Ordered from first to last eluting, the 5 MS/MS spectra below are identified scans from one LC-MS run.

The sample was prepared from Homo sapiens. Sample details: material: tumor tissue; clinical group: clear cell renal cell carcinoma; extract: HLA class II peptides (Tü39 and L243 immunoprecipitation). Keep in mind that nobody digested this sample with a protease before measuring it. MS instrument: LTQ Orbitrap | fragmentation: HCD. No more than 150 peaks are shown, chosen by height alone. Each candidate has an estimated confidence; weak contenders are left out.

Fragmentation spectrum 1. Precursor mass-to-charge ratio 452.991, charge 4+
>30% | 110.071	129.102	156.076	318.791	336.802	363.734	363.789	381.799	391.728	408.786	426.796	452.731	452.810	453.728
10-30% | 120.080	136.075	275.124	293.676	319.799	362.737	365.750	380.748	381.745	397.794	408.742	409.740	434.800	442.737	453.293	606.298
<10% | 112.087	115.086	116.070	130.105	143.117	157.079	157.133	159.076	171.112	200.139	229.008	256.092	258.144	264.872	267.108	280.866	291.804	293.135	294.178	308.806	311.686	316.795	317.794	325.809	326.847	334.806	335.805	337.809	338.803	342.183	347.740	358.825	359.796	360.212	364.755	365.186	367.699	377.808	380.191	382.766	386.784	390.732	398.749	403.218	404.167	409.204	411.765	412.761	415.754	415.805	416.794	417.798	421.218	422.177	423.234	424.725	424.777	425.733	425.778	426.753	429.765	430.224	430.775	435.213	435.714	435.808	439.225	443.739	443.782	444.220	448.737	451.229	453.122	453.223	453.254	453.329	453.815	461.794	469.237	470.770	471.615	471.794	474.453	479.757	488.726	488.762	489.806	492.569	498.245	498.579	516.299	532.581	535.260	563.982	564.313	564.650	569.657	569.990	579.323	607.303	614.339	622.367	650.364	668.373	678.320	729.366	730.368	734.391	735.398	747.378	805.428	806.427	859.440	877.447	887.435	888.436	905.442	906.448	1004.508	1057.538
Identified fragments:
| m/z | ion |
|---|---|
| 110.071 | immonium H |
| 156.076 | y1 |
| 120.080 | immonium F |
| 606.298 | y5 |
| 275.124 | y2-H2O |
| 905.442 | b8 |
| 293.135 | y2 |
| 535.260 | y4 |
| 887.435 | b8-H2O |
| 444.220 | b8-H2O++ |
| 422.177 | y3 |
| 805.428 | y7 |
| 729.366 | b6-H2O |
| 607.303 | y5 isotope |
| 614.339 | b5-H2O |
| 403.218 | y7++ |
| 888.436 | b8-H2O isotope |
| 906.448 | b8 isotope |
| 734.391 | y6 |
| 877.447 | a8 |
| 404.167 | y3-H2O |
| 365.186 | b6-H2O++ |
| 1004.508 | b9 |
| 747.378 | b6 |
| 367.699 | y6++ |
| 730.368 | b6-H2O isotope |
| 112.087 | immonium R-NH3 |
| 735.398 | y6 isotope |
| 258.144 | b2 |
| 806.427 | y7 isotope |
| 448.737 | parent-NH3++++ |
| 157.079 | y1 isotope |
| 479.757 | y9-NH3++ |
| 1057.538 | b10-H2O |
Matches:
- EKRAFDSAVAKALEHH, confident
Formula: C79H125N25O24 | Backbone bonds with an ion: 10 of 15

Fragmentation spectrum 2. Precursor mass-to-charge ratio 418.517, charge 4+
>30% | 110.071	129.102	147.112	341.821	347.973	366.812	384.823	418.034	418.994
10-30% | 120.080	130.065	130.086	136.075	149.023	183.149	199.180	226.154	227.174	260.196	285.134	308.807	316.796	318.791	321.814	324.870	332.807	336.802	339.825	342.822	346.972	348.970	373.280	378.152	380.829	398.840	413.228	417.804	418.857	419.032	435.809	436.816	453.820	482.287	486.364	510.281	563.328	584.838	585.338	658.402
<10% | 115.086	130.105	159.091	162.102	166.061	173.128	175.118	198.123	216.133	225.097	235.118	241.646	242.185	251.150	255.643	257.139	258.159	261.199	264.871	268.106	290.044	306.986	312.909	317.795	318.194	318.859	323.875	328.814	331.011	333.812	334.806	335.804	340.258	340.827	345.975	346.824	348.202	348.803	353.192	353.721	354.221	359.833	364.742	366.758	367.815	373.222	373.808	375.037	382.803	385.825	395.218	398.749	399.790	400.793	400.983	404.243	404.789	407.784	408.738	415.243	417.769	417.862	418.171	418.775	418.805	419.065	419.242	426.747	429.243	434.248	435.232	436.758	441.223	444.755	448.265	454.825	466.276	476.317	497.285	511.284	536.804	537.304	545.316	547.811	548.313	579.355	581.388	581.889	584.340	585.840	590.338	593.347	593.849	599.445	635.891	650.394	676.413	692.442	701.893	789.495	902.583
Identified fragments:
| m/z | ion |
|---|---|
| 129.102 | y1-H2O |
| 110.071 | immonium H |
| 147.112 | y1 |
| 130.086 | y1-NH3 |
| 260.196 | y2 |
| 584.838 | b10-NH3++ |
| 120.080 | immonium F |
| 486.364 | y4 |
| 413.228 | internal KFH |
| 585.338 | b10-NH3++ isotope |
| 373.280 | y3 |
| 510.281 | b4 |
| 563.328 | internal PLHSK |
| 482.287 | a4 |
| 226.154 | b2 |
| 348.202 | internal HPL |
| 536.804 | b9++ |
| 373.222 | b3 |
| 676.413 | internal PLHSKI |
| 593.347 | b10++ |
| 255.643 | b4++ |
| 476.317 | y8++ |
| 130.105 | y1-H2O isotope |
| 242.185 | y2-H2O |
| 537.304 | b9++ isotope |
| 599.445 | y5 |
| 593.849 | b10++ isotope |
| 353.192 | internal HSK |
| 429.243 | b7++ |
| 435.232 | internal PLHS |
| 340.258 | internal III |
| 584.340 | b10-H2O++ |
| 585.840 | b10-NH3++ 2nd isotope |
| 466.276 | internal LHSK |
| 581.889 | y10++ isotope |
| 261.199 | y2 isotope |
| 581.388 | y10++ |
| 511.284 | b4 isotope |
Matches:
- PKFHPLHSKIIIIK, confident
Formula: C82H135N21O16 | Backbone bonds with an ion: 10 of 13

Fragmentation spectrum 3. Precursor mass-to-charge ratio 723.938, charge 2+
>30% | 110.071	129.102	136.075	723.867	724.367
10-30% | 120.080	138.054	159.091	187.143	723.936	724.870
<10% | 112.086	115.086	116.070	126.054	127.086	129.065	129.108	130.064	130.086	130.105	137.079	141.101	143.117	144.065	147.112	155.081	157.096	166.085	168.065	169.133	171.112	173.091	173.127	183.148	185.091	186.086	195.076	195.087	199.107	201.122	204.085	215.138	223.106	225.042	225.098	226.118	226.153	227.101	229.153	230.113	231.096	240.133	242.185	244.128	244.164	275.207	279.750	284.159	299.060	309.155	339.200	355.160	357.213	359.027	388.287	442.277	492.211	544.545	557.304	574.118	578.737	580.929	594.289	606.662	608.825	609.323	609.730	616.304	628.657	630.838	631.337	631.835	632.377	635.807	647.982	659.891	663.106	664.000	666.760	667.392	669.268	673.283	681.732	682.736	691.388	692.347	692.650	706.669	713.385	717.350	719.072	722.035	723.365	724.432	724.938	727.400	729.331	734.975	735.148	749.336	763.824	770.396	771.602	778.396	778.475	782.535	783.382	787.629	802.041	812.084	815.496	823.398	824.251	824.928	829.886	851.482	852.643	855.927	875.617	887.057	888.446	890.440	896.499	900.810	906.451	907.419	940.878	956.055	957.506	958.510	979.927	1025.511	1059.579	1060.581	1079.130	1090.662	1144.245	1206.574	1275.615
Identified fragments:
| m/z | ion |
|---|---|
| 129.102 | y1-H2O |
| 120.080 | immonium F |
| 723.936 | parent++ |
| 724.432 | parent++ isotope |
| 815.496 | y8 |
| 275.207 | y2 |
| 227.101 | b2-NH3 |
| 147.112 | y1 |
| 244.128 | b2 |
| 226.118 | b2-H2O |
| 1059.579 | b10 |
| 659.891 | y12++ |
| 357.213 | b3 |
| 724.938 | parent++ 2nd isotope |
| 1060.581 | b10 isotope |
| 388.287 | y3 |
| 130.086 | y1-NH3 |
| 632.377 | b5 |
| 1090.662 | y10 |
| 339.200 | b3-H2O |
Matches:
- KDLFKAVDAALKK, probable
Formula: C67H115N17O18 | Backbone bonds with an ion: 7 of 12

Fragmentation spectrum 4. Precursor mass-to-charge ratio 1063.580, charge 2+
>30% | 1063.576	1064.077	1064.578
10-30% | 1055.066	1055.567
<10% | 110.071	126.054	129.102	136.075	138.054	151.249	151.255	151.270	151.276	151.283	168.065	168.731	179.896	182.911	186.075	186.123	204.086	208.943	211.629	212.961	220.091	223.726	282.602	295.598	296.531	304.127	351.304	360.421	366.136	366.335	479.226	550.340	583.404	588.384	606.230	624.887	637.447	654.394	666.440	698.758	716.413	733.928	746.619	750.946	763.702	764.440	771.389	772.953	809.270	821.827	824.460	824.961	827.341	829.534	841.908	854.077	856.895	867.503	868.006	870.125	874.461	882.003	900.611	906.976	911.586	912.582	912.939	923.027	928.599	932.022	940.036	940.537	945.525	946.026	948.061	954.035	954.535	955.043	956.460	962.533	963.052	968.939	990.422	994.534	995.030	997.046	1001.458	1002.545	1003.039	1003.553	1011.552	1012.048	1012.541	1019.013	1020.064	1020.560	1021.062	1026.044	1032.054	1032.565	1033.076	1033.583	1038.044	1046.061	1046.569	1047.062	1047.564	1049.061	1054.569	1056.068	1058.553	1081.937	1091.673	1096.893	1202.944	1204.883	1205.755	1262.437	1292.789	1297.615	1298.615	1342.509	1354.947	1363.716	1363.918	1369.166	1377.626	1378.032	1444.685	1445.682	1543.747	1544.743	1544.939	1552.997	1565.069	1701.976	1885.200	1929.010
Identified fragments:
| m/z | ion |
|---|---|
| 1064.077 | parent++ isotope |
| 1063.576 | parent++ |
| 1064.578 | parent++ 2nd isotope |
| 1055.066 | parent-NH3++ |
| 1055.567 | parent-NH3++ isotope |
| 1056.068 | parent-NH3++ 2nd isotope |
| 954.535 | b16++ isotope |
| 1054.569 | parent-H2O++ |
| 954.035 | b16++ |
| 824.961 | b14-NH3++ isotope |
| 1544.743 | y13 isotope |
| 583.404 | b5 |
| 1543.747 | y13 |
| 1445.682 | y12 isotope |
| 824.460 | b14-NH3++ |
| 928.599 | b8 |
| 906.976 | y15++ |
| 1444.685 | y12 |
| 136.075 | immonium Y |
| 1297.615 | y11 |
| 186.123 | b2 |
| 911.586 | b8-NH3 |
| 945.525 | b16-NH3++ |
| 912.582 | b8-NH3 isotope |
| 716.413 | b12-NH3++ |
| 772.953 | b13-NH3++ |
| 1003.039 | b17-NH3++ isotope |
| 829.534 | b7 |
| 1298.615 | y11 isotope |
| 955.043 | b16++ 2nd isotope |
| 1002.545 | b17-NH3++ |
| 946.026 | b16-NH3++ isotope |
| 1091.673 | b9 |
| 900.611 | a8 |
| 220.091 | y2 |
| 841.908 | y14-NH3++ |
| 1026.044 | y17-H2O++ |
Matches:
- GKKLRVFVYRNSLCIENS, probable
Formula: C94H156N28O26S | Backbone bonds with an ion: 8 of 17

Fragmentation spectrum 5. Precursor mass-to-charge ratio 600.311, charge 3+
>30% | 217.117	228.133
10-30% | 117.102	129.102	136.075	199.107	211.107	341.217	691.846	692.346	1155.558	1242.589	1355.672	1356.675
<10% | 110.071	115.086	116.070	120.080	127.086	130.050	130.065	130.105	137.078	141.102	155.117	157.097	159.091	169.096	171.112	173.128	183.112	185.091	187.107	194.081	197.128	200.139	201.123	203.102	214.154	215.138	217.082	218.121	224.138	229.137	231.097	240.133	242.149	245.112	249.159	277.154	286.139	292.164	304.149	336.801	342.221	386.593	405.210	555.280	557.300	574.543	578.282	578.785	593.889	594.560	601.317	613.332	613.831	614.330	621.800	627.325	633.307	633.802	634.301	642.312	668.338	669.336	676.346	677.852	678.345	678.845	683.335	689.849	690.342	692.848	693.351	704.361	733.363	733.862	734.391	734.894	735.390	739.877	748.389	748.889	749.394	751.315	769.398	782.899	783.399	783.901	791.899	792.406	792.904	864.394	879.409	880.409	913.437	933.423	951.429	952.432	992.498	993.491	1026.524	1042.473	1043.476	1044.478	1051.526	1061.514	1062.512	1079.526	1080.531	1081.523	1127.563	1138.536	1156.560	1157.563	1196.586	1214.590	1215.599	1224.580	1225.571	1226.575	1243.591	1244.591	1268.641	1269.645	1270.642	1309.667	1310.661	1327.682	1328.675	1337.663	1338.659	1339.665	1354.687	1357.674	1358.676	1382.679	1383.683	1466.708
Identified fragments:
| m/z | ion |
|---|---|
| 217.117 | y2 |
| 228.133 | b2 |
| 136.075 | immonium Y |
| 341.217 | b3 |
| 211.107 | b2-NH3 |
| 691.846 | b11++ |
| 199.107 | y2-H2O |
| 692.346 | b11++ isotope |
| 218.121 | y2 isotope |
| 229.137 | b2 isotope |
| 748.389 | b12++ |
| 304.149 | y3 |
| 286.139 | y3-H2O |
| 792.406 | b13++ isotope |
| 791.899 | b13++ |
| 185.091 | internal SP |
| 692.848 | b11++ 2nd isotope |
| 200.139 | a2 |
| 748.889 | b12++ isotope |
| 249.159 | internal LY-CO |
| 1382.679 | b11 |
| 157.097 | internal SP-CO |
| 783.399 | b13-H2O++ isotope |
| 782.899 | b13-H2O++ |
| 342.221 | b3 isotope |
| 242.149 | internal QL |
| 292.164 | internal YK |
| 783.901 | b13-H2O++ 2nd isotope |
| 214.154 | internal QL-CO |
| 1383.683 | b11 isotope |
| 201.123 | internal LS |
| 749.394 | b12++ 2nd isotope |
| 683.335 | b11-NH3++ |
| 627.325 | b10++ |
| 792.904 | b13++ 2nd isotope |
| 137.078 | immonium Y isotope |
| 1354.687 | a11 |
| 277.154 | internal LY |
| 739.877 | b12-NH3++ |
| 405.210 | internal QLY |
| 183.112 | internal LS-H2O |
| 173.128 | internal LS-CO |
| 693.351 | b11++ 3rd isotope |
Matches:
- VQLYKMRNGYELSPT, probable
Formula: C80H127N21O24S | Backbone bonds with an ion: 6 of 14